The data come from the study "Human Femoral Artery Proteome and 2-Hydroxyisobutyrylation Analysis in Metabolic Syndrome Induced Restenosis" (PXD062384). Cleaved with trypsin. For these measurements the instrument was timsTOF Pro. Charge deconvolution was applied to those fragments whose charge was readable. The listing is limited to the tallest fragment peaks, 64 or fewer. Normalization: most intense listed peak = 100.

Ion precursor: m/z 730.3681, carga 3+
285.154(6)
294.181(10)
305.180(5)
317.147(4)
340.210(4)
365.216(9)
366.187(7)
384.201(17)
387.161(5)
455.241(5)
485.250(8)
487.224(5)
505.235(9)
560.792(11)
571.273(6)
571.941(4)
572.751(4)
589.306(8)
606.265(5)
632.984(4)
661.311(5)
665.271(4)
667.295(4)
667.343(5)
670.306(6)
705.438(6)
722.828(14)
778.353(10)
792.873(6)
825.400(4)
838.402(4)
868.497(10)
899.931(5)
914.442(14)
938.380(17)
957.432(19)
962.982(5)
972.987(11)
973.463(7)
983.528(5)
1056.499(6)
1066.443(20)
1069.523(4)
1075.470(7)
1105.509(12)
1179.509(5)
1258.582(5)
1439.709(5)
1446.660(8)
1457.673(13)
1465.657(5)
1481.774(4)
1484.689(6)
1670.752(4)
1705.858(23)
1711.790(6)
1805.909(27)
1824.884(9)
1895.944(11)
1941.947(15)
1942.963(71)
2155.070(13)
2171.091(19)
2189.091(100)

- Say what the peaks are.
  y2+ 294.181 | y3+ 365.216 | b3-H2O+ 366.187 | b3+ 384.201 | b4+ 485.250 | y9++ 560.792 | y10++ 589.306 | b12++ 661.311 | y12++ 667.343 | y6+ 705.438 | b7-H2O+ 838.402 | y7+ 868.497 | y17-H2O++ 962.982 | y8+ 983.528 | b10+ 1069.523 | b13+ 1484.689 | b15+ 1711.790 | y16+ 1805.909 | b16+ 1824.884 | b17+ 1895.944 | y17+ 1942.963 | precursor+ 2189.091

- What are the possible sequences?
    FVHTSFHGVGHDYVQLAFK, 99%